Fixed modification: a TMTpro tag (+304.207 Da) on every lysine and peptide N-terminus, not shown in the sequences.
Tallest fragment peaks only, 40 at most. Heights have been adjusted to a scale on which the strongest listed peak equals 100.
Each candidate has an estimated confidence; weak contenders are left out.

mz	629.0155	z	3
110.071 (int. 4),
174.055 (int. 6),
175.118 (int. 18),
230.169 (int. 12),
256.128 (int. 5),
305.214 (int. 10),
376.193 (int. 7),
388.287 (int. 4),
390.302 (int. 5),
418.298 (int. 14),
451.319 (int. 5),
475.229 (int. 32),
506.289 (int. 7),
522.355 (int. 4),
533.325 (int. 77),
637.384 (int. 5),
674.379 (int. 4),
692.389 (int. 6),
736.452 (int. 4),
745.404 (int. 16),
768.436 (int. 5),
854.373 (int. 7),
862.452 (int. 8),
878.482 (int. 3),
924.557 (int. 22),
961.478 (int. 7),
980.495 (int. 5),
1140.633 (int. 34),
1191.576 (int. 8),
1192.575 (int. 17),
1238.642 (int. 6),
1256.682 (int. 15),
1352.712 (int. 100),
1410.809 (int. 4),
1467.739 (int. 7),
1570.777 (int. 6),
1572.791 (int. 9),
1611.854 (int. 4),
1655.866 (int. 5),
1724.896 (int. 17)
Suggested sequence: LDPDTDKW[+31.9898]VR (prob. 90%)
Modified residues: dioxidation on W8
Calculated mass: 1884.0238 Da
Cleavages seen: 6 of 9
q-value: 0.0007
Protein match: Titin (Ttn, A2ASS6)
Taxon: Mus musculus
Residues the ladder does not order: P3-D4, T5-D6, K7-W8
Annotation:
mz,ion
1352.71,y8
533.33,b2
1140.63,y6
475.23,y3-17
924.56,y4
175.12,y1
745.40,b4
418.30,b1
305.21,tag ion
1467.74,y9
961.48,b6
1238.64,y7-17
390.30,a1
1611.85,b8

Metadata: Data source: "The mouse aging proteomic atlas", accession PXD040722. The sample was sourced from Mus musculus. Recorded for this sample: strain: C57BL/6J; genotype: wild type; mixed in run: ages 6, 15, 24 and 30 months. Digest: trypsin. Data acquired on Orbitrap Fusion Lumos.